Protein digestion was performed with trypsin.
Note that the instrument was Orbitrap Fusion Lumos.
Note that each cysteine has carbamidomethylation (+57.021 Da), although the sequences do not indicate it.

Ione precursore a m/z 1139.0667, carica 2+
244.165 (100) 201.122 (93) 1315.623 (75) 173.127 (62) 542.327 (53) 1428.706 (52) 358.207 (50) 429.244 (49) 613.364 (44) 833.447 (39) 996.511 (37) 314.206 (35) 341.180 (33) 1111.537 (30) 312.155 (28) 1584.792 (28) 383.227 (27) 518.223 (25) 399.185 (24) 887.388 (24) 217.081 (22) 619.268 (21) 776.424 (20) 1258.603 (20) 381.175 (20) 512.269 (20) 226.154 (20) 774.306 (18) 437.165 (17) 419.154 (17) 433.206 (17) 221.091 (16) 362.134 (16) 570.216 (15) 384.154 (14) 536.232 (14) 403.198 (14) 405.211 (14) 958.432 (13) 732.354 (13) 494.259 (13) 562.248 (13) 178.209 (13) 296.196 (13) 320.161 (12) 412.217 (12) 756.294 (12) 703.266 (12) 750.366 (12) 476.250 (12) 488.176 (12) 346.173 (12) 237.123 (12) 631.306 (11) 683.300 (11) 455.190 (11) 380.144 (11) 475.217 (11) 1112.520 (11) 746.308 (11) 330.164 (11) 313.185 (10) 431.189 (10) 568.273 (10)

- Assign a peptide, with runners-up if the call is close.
  SLLSEYGVLGFDYGYALANPK (99%)

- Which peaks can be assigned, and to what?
  173.127 (a2), 201.122 (b2), 217.081 (internal SE), 221.091 (internal YG), 226.154 (y2-H2O), 244.165 (y2), 296.196 (b3-H2O), 312.155 (internal LSE-H2O), 314.206 (b3), 320.161 (internal YGV), 330.164 (internal LSE), 341.180 (y3-NH3), 358.207 (y3), 362.134 (internal SEY-H2O), 380.144 (internal SEY), 383.227 (b4-H2O), 384.154 (internal YGY), 405.211 (internal GYAL), 412.217 (y4-NH3), 429.244 (y4), 433.206 (internal LGFD), 437.165 (internal SEYG), 455.190 (internal YGYA), 512.269 (b5-H2O), 542.327 (y5), 613.364 (y6), 732.354 (b7-H2O), 750.366 (b7), 776.424 (y7), 833.447 (y8), 996.511 (y9), 1111.537 (y10), 1258.603 (y11), 1315.623 (y12), 1428.706 (y13), 1584.792 (y15)

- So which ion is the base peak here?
  The annotation at m/z 244.165 is y2, which stands for the last 2 residues (PK), charge 1+.

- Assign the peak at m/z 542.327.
  You are looking at y5 at m/z 542.327, which corresponds to the last 5 residues (LANPK), charge 1+.